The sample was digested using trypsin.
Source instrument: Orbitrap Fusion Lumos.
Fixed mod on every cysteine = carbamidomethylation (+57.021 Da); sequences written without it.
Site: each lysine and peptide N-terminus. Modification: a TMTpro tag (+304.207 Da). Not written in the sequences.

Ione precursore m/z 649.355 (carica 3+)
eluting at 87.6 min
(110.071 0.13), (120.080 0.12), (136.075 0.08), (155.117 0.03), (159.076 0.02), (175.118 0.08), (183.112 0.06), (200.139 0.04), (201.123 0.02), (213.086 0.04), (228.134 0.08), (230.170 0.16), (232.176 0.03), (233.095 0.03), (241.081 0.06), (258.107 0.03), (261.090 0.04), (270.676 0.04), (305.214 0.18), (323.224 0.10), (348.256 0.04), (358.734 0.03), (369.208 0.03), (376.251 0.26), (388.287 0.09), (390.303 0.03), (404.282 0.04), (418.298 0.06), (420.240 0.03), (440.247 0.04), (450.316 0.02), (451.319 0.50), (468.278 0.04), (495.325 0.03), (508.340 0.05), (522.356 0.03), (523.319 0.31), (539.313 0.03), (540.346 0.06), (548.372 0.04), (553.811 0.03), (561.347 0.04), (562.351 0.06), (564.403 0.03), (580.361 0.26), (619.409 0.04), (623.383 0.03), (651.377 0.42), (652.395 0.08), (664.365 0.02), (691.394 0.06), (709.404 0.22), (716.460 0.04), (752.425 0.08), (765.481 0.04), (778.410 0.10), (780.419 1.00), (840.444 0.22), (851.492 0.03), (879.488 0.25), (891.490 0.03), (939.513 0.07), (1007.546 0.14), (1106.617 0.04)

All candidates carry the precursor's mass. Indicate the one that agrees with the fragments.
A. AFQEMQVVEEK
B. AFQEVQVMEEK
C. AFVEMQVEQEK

AFQEVQVMEEK, candidate B. How many b and y ions does each candidate match? 7 for A, 12 for B and 4 for C.

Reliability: firm
Annotation:
120.080: immonium F
200.139: int. VQ-CO
228.134: int. VQ
233.095: int. ME-CO
258.107: int. QE
261.090: int. ME
305.214: whole tag
348.256: a(1)
376.251: b(1)
451.319: y(1)
495.325: a(2)
523.319: b(2)
562.351: y(2)-H2O
580.361: y(2)
623.383: a(3)
651.377: b(3)
691.394: y(3)-H2O
709.404: y(3)
752.425: a(4)
780.419: b(4)
840.444: y(4)
851.492: a(5)
879.488: b(5)
939.513: y(5)
1007.546: b(6)
1106.617: b(7)